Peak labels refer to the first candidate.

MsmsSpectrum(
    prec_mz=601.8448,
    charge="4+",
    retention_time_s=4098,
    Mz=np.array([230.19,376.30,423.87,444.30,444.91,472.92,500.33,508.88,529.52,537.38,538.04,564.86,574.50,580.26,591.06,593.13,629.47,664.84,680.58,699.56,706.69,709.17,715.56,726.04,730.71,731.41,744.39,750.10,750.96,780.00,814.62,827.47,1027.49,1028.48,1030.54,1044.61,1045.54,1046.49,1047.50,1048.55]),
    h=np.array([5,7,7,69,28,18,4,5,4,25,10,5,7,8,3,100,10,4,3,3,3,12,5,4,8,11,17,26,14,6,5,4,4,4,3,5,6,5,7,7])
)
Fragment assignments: y7++ = 423.87, y10++ +ATE = 574.50, b4++ = 472.92, b5++ +L = 529.52, b6++ +A = 564.86, b8++ +EA = 664.84, b9++ +T = 715.56, b16+++ = 744.39, y4-NH3 = 500.33, b7++ or y5-NH3 = 629.47
Peptide: [TMT6plex]-LK[TMT6plex]EDLAEATESLESVRR
Conf.: 99%
Alternatives: -
Molecular formula: C97[13C]8H180N26[15N]2O35 | Calculated monoisotopic mass: 2403.3375 Da | Precursor error: +5.2 ppm | Explained intensity: 17% | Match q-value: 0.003 | Protein match: Calcium uniporter regulatory subunit MCUb, mitochondrial (Mcub, Q810S1) | Location: 314-330 | Measured neutral mass: 2403.350 Da

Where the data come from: Biological source: Mus musculus. Cleaved with trypsin. Note that the data were acquired on LTQ Orbitrap Velos with CID fragmentation. Fragment m/z values are accurate only to about 0.5.